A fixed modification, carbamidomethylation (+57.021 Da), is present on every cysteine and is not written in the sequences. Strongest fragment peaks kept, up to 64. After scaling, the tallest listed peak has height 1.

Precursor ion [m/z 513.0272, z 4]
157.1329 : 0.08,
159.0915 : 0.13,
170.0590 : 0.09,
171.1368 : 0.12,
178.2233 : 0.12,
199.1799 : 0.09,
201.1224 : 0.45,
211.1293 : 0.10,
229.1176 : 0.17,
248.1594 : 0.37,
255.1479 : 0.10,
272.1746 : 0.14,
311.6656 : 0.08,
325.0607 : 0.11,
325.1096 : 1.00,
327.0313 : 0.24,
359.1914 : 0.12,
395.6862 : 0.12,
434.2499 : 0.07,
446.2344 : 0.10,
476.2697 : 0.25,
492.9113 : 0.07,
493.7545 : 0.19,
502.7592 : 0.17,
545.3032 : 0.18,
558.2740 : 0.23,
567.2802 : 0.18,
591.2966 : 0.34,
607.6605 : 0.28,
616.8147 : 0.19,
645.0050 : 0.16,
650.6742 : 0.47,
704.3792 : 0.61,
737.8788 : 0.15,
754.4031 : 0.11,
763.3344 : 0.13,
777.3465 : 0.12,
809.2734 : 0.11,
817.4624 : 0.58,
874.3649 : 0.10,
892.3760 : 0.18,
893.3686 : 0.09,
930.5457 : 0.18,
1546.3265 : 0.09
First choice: VEQRTDFDKLIIDVETK
P(correct): 99%
PTMs: none
Matched intensity: 45%
Cleavages seen: 8 of 16
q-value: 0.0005
From protein: DNA-directed RNA polymerase subunit alpha (rpoA, A0QSL8)
Location: 183-199
Ions assigned:
248.16,y(2)
476.27,y(4)
591.30,y(5)
704.38,y(6)
817.46,y(7)
930.55,y(8)
607.66,y(15)^3+
650.67,y(16)^3+
229.12,b(2)
616.81,b(10)^2+
359.19,y(3)-18
201.12,a(2)

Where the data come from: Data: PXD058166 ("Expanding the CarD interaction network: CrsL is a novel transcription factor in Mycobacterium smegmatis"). organism=Mycolicibacterium smegmatis. Recorded for this sample: material: cells; genotype: CarD-FLAG; treatment: anhydrotetracycline induction; dose: 1 ng/mL anhydrotetracycline; time: stationary phase (24 h); medium: Middlebrook 7H9 with 0.2% glycerol and 0.05% Tween 80; extract: anti-FLAG immunoprecipitation eluate. Digestion was done with trypsin. Data were collected with HCD fragmentation on Orbitrap Fusion Lumos.